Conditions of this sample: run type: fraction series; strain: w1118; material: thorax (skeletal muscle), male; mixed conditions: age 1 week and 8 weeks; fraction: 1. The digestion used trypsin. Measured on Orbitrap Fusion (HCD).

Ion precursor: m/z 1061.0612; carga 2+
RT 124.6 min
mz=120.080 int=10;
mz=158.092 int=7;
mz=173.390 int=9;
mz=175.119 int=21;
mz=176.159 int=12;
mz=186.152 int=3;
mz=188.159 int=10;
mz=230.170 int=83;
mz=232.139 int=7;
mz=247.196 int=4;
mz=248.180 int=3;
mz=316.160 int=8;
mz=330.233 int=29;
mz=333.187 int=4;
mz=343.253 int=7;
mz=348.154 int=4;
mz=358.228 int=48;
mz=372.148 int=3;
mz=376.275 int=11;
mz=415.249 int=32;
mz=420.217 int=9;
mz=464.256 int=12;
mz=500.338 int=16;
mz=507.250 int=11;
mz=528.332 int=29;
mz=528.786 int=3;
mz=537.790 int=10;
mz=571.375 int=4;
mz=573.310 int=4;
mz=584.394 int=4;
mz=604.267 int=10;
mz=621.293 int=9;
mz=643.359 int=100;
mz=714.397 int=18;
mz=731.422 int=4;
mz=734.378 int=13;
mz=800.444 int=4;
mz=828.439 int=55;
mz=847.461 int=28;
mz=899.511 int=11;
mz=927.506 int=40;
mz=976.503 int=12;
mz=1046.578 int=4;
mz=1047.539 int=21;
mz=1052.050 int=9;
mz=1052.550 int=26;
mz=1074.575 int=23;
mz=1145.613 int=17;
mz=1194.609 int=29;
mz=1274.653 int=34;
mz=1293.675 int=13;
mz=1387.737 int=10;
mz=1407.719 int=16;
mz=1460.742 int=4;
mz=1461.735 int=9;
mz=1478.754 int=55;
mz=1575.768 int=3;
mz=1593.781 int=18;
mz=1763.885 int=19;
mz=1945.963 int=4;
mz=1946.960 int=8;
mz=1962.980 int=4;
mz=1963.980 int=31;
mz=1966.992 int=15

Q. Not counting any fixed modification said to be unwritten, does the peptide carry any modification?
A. Yes; a TMT 6/10/11-plex tag on the N-terminus.

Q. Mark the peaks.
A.
  175.119 y1
  232.139 y2
  333.187 y3
  420.217 y4
  507.250 y5
  621.293 y6
  734.378 y7
  847.461 y8
  976.503 y9
  1047.539 y10
  1194.609 y11
  1293.675 y12
  1407.719 y13
  1478.754 y14
  1593.781 y15
  1763.885 y17
  358.228 b1
  415.249 b2
  528.332 b3
  643.359 b4
  714.397 b5
  828.439 b6
  927.506 b7
  1074.575 b8
  1145.613 b9
  1274.653 b10
  1387.737 b11
  158.092 y1-NH3
  316.160 y3-NH3
  604.267 y6-NH3
  1460.742 y14-H2O
  1461.735 y14-NH3
  1575.768 y15-H2O
  330.233 a1
  500.338 a3
  800.444 a6
  899.511 a7
  1046.578 a8
  1052.050 parent-H2O++
  1052.550 parent-NH3++
  348.154 int. FAE
  120.080 immonium F
  230.170 intact tag

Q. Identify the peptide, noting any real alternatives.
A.
1) [+229.1629]-QGLDANVFAEIINSSTGR | confident, 99%

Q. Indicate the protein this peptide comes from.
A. 3-hydroxyisobutyrate dehydrogenase, mitochondrial (Hibadh, Q9V8M5), residues 220 to 237; it is shared, with other genes numbering 1.